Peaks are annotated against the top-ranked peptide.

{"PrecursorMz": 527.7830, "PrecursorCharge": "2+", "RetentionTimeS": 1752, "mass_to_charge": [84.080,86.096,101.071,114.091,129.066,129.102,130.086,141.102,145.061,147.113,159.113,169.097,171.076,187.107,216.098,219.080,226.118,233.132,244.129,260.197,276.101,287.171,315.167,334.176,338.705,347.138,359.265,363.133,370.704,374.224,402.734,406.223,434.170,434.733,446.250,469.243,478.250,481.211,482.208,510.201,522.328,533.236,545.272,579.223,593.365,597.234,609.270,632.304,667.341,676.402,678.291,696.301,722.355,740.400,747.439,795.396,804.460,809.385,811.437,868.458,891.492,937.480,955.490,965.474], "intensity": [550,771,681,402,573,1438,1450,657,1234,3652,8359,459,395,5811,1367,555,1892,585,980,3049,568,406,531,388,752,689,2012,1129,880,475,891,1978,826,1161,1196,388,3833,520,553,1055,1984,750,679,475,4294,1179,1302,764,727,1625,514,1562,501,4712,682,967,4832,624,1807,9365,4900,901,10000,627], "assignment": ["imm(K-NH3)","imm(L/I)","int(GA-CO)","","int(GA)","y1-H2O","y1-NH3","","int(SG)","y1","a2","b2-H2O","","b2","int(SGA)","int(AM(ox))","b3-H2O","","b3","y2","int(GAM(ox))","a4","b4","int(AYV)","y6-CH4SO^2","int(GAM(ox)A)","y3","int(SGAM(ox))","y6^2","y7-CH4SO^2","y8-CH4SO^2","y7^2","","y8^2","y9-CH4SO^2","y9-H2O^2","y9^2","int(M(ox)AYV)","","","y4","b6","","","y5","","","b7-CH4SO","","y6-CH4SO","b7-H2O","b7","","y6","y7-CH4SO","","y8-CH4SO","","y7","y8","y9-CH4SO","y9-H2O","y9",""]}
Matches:
1) VSGAM(ox)AYVLK, 0.99
Formula: C47H79N11O14S; Precursor error: -1.3 ppm; Observed mass: 1053.551 Da

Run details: Sample species: Prevotella intermedia ATCC 25611 = DSM 20706. Digestion protease: trypsin. Which instrument? Orbitrap Fusion Lumos.